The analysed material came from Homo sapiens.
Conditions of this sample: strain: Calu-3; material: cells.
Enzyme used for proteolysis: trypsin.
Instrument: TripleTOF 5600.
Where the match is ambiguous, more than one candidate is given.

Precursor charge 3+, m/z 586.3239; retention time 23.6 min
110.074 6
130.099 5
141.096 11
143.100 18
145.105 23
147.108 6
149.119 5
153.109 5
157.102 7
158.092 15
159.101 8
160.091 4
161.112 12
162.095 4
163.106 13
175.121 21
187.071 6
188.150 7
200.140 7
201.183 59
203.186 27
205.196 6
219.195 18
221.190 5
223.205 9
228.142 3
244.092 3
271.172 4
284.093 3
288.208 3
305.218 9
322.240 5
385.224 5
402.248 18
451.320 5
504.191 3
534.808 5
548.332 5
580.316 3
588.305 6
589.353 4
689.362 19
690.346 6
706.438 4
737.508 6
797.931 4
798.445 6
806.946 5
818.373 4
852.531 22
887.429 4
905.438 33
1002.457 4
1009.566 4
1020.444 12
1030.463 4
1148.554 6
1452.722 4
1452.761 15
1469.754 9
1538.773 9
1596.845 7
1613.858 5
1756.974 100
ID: [+304.2054]-K[+304.2054]DSETGENIR
Estimated confidence: confident, 99%
Molecular formula: C59[13C]14H125N21[15N]2O26; Monoisotopic mass: 1755.9576 Da; Bonds covered: 7 of 9; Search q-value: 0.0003; Source protein: Stress-70 protein, mitochondrial (HSPA9, P38646); Species: Homo sapiens; Neutral mass: 1755.950 Da; Order not fixed by the main ion series: S3-E4, G6-E7
Labelled peaks:
110.074 6 unknown
130.099 5 unknown
141.096 11 unknown
143.100 18 unknown
145.105 23 unknown
147.108 6 unknown
149.119 5 unknown
153.109 5 unknown
157.102 7 unknown
158.092 15 y1-NH3+
159.101 8 unknown
160.091 4 unknown
161.112 12 unknown
162.095 4 unknown
163.106 13 unknown
175.121 21 y1+
187.071 6 unknown
188.150 7 unknown
200.140 7 unknown
201.183 59 unknown
203.186 27 unknown
205.196 6 unknown
219.195 18 unknown
221.190 5 unknown
223.205 9 unknown
228.142 3 unknown
244.092 3 unknown
271.172 4 y2-NH3+
284.093 3 unknown
288.208 3 y2+
305.218 9 unknown
322.240 5 unknown
385.224 5 y3-NH3+
402.248 18 y3+
451.320 5 unknown
504.191 3 unknown
534.808 5 b4++
548.332 5 unknown
580.316 3 precursor-H2O+++
588.305 6 y5+
589.353 4 unknown
689.362 19 y6+
690.346 6 unknown
706.438 4 unknown
737.508 6 b1+
797.931 4 unknown
798.445 6 unknown
806.946 5 unknown
818.373 4 unknown
852.531 22 b2+
887.429 4 y8-H2O+
905.438 33 y8+
1002.457 4 y9-H2O+
1009.566 4 unknown
1020.444 12 y9+
1030.463 4 unknown
1148.554 6 unknown
1452.722 4 unknown
1452.761 15 b8-NH3+
1469.754 9 b8+
1538.773 9 unknown
1596.845 7 unknown
1613.858 5 unknown
1756.974 100 unknown